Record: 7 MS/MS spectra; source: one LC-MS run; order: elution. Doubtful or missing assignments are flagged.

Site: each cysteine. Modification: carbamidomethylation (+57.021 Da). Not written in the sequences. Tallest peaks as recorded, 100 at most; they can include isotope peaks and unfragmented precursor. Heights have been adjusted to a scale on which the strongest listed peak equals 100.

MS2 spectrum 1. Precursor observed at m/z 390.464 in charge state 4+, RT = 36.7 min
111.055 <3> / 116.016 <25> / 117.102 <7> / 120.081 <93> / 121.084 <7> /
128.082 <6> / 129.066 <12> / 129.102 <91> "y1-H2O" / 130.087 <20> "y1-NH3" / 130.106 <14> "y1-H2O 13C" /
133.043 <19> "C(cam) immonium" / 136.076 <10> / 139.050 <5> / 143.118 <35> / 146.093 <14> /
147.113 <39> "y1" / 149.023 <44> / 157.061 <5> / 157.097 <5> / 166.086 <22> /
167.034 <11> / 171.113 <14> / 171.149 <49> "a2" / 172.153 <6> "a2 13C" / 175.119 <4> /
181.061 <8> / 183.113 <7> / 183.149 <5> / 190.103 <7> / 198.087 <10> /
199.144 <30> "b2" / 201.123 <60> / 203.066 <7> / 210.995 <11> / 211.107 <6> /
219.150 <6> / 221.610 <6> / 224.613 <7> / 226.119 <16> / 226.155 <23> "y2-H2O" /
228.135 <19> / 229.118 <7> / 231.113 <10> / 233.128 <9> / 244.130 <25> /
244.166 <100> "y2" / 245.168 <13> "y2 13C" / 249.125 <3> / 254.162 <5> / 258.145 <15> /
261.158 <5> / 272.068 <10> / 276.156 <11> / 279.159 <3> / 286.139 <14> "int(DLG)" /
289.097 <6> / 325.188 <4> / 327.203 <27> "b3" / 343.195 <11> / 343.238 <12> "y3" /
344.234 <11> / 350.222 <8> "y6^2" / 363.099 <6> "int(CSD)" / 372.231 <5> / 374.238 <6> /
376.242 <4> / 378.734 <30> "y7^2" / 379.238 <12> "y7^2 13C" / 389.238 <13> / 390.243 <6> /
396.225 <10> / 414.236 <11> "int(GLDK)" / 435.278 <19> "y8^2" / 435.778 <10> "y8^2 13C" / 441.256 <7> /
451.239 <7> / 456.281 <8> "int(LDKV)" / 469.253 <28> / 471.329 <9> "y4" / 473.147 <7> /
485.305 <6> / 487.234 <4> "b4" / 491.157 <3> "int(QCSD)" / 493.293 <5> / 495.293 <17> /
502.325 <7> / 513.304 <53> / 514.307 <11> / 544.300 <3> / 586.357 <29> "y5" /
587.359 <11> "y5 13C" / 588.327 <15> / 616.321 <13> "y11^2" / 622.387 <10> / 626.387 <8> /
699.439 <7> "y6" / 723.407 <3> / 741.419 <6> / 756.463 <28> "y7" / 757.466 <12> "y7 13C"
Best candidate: VVQCSDLGLDKVPK as its M+1 isotope, firm, 99%

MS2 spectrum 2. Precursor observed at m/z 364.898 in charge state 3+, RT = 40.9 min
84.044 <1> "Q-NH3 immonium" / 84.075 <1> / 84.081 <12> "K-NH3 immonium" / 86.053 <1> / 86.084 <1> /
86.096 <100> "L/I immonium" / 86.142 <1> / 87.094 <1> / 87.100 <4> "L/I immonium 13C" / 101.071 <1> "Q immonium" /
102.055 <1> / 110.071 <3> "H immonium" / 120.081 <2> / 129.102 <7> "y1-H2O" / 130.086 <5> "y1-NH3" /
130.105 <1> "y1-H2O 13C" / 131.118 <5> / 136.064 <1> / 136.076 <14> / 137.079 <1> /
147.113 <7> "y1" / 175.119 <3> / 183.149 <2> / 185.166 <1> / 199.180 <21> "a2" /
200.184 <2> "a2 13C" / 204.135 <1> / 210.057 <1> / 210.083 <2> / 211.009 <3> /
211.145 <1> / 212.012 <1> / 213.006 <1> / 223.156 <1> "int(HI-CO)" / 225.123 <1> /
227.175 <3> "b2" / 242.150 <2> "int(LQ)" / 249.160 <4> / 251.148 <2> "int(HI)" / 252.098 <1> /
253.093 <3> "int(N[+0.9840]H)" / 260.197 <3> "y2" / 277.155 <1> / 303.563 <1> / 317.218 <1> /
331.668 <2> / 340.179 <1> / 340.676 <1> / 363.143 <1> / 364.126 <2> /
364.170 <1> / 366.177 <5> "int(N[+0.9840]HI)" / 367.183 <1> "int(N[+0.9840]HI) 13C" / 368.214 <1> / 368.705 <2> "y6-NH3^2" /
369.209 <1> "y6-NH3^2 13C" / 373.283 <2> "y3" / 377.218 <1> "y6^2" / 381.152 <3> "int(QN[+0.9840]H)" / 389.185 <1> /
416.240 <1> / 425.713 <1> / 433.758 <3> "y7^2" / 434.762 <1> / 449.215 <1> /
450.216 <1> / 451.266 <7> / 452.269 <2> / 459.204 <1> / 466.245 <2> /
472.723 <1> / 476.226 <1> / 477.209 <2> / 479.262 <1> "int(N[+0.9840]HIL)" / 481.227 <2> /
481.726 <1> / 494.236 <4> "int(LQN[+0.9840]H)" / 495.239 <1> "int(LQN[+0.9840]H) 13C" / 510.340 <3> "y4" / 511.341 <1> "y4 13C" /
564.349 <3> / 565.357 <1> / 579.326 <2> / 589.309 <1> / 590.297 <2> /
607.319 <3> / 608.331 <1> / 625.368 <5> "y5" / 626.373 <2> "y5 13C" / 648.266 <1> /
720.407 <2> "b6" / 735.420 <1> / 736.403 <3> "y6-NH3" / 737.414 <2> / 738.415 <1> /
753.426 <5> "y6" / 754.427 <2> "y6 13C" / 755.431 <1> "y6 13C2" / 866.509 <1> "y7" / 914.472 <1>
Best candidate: LILQN[+0.9840]HILK, firm, 98%

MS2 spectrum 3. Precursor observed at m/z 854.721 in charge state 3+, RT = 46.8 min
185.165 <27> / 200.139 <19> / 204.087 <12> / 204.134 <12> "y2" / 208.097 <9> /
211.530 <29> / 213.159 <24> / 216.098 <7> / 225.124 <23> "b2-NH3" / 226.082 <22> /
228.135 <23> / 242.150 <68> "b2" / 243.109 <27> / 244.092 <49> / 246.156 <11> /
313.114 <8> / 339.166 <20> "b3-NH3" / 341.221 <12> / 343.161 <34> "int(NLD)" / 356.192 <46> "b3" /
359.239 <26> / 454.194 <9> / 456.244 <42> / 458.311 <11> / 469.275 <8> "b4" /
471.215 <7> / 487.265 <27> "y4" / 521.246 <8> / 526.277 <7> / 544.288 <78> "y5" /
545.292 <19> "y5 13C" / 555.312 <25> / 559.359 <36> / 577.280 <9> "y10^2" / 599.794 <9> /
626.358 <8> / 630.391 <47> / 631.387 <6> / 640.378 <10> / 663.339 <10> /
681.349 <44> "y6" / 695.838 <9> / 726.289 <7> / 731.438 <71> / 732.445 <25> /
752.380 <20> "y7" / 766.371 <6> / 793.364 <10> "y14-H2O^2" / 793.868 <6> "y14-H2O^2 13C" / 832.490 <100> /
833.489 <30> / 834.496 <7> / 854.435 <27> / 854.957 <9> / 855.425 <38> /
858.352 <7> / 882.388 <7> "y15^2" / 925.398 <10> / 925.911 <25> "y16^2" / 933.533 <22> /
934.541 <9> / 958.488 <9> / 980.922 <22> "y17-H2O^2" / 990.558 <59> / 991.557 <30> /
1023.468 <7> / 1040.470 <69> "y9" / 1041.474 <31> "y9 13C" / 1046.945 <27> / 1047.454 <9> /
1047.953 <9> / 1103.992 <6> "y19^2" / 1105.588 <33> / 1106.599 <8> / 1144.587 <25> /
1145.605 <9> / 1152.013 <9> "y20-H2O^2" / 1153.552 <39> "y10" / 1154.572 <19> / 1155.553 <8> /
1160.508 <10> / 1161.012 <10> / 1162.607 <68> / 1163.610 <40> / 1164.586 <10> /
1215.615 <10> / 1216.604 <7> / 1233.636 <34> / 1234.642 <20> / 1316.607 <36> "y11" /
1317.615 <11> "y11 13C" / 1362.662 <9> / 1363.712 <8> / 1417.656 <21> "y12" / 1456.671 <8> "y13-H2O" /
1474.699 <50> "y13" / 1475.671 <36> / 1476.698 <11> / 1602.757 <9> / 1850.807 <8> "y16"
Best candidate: IQNLDQSCQ[+0.9840]GTYICQAHGPWGK, tentative, 50% / IQNLDQSCQGTYICQAHGPWGK as its M+1 isotope, speculative, 30% / IQNLDQ[+0.9840]SCQGTYICQAHGPWGK, speculative, 10%

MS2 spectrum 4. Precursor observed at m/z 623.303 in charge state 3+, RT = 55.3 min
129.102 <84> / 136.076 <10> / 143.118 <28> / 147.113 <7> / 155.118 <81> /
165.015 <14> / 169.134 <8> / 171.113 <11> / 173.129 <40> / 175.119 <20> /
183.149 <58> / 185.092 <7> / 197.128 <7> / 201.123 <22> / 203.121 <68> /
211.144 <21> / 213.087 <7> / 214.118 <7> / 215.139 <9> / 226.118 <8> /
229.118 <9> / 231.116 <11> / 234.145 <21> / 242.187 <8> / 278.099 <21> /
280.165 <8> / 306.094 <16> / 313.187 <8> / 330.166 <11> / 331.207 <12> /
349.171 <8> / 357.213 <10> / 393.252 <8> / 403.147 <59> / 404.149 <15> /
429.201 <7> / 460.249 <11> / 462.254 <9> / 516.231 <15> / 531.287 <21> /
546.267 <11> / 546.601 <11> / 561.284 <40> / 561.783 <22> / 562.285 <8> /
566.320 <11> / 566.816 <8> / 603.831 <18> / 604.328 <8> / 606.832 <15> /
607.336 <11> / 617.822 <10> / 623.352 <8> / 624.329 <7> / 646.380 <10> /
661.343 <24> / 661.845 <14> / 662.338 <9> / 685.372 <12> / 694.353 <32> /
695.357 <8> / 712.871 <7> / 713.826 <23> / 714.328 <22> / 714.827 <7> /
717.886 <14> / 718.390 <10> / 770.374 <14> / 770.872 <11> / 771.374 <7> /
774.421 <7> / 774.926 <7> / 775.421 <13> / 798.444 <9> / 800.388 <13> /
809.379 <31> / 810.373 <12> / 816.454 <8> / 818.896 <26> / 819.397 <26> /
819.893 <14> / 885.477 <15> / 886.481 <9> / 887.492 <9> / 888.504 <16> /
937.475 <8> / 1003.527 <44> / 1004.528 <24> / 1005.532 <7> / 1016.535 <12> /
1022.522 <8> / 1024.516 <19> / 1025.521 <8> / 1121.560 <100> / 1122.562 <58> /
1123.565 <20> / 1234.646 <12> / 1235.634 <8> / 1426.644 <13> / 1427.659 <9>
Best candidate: none found

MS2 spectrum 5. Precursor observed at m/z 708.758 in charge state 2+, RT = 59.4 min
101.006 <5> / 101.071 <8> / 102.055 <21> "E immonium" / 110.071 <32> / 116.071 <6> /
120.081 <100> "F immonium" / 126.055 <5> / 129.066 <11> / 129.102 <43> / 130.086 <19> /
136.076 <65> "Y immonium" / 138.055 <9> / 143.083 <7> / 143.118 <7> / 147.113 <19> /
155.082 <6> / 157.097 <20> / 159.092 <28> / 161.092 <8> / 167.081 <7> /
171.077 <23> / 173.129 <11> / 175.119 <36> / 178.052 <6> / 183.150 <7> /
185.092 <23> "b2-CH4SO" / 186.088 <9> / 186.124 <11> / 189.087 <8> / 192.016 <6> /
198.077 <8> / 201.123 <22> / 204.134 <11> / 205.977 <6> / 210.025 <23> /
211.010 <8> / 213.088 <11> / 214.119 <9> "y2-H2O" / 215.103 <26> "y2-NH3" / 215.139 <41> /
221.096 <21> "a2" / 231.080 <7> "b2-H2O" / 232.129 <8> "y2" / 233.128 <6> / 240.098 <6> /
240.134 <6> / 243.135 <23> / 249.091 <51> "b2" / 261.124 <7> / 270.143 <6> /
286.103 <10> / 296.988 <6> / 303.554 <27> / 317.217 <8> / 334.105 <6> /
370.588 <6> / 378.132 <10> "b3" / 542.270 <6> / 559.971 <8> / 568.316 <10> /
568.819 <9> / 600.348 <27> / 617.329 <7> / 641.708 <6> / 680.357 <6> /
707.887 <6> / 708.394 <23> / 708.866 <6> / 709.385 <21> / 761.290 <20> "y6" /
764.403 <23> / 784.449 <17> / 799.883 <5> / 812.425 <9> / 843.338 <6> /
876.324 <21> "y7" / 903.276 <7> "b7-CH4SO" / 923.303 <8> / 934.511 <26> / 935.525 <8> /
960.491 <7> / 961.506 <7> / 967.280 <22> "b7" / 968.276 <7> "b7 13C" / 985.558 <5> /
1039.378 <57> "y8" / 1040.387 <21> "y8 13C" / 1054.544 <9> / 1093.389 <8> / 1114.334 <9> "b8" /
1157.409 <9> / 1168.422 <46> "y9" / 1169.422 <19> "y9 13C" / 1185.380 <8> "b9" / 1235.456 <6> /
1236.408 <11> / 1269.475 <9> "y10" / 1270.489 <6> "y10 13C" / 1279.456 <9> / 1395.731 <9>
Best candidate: M[+15.9949]TEYDCEFANV, carrying a sodium ion in place of a proton (+21.982 Da) at an undetermined site, good, 90%

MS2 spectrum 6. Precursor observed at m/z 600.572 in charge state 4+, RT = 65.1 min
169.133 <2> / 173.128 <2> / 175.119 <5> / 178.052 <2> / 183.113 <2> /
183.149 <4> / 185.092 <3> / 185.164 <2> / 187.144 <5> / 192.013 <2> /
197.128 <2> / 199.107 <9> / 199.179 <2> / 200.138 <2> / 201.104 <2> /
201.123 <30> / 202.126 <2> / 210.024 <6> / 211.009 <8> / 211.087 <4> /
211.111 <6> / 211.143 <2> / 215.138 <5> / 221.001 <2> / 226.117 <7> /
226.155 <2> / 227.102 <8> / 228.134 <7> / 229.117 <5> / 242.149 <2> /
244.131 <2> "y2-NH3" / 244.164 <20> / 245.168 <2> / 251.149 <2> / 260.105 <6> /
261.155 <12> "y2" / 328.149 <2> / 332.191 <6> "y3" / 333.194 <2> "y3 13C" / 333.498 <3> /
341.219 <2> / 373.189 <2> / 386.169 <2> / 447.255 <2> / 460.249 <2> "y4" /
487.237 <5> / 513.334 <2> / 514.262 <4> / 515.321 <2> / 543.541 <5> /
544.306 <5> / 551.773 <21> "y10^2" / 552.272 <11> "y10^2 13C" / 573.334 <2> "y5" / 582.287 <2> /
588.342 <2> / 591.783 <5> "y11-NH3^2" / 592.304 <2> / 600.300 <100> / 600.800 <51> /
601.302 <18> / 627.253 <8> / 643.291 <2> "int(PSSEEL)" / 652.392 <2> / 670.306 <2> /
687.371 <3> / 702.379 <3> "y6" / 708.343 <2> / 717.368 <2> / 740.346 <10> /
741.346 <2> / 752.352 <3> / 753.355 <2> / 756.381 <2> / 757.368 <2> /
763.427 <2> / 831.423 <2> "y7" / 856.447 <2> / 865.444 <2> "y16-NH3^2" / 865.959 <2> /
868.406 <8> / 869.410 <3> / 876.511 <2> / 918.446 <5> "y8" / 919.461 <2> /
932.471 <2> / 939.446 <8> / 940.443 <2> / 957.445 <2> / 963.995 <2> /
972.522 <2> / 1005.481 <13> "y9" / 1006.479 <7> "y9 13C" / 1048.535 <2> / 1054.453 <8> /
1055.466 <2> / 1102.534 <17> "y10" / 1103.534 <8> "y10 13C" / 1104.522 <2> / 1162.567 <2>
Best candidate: GQPKAAPSVTLFPPSSEELQANK as its M+3 isotope, good, 90%

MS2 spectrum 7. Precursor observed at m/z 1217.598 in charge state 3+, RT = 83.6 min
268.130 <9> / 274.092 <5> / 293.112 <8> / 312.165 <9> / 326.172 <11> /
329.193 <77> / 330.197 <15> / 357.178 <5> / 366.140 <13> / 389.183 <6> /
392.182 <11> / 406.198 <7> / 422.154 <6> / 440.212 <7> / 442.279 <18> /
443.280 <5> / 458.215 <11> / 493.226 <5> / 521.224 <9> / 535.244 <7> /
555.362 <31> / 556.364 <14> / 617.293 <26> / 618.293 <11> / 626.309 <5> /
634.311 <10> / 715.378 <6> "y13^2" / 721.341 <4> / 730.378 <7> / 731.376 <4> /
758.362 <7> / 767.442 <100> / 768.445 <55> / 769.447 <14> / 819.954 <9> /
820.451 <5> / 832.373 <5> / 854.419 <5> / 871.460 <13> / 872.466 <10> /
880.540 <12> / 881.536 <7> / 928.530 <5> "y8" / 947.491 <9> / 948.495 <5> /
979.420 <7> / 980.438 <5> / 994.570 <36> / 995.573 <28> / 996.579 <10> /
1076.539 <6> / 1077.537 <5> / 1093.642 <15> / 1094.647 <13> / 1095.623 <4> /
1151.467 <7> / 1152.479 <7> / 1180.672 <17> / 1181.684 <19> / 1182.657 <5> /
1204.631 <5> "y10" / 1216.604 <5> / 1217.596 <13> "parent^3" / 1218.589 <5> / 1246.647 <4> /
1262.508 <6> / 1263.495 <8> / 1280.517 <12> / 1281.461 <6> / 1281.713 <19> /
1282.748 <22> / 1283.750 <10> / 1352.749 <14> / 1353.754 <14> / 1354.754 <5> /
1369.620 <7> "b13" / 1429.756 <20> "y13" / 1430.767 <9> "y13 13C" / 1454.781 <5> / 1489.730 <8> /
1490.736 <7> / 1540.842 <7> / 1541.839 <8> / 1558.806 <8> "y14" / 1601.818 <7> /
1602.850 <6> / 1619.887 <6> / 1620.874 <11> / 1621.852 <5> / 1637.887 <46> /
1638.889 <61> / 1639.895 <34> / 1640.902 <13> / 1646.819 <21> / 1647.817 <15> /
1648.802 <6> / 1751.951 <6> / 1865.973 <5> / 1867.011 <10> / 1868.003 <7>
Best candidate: GMN[+0.9840]ALHVLEMSANPLDNNGIEPGAFEGVTVFHIR, tentative, 55%

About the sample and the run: Source species: Homo sapiens. Human aortic valve leaflets from heart transplant donors (controls) and from patients with calcific aortic valve disease, the latter split into noncalcified and calcified regions, were profiled by extracellular matrix proteomics to study hyalectan remodelling. This dataset holds the guanidine hydrochloride (core matrisome) extracts. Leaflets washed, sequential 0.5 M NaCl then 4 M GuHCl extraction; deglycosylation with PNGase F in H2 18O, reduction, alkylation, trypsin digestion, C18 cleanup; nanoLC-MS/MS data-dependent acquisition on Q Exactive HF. Sample details: material: aortic valve leaflet; extract: 4 M guanidine hydrochloride extract (core matrisome), deglycosylated. The proteins underwent trypsin digestion. Instrument: Q Exactive HF, HCD.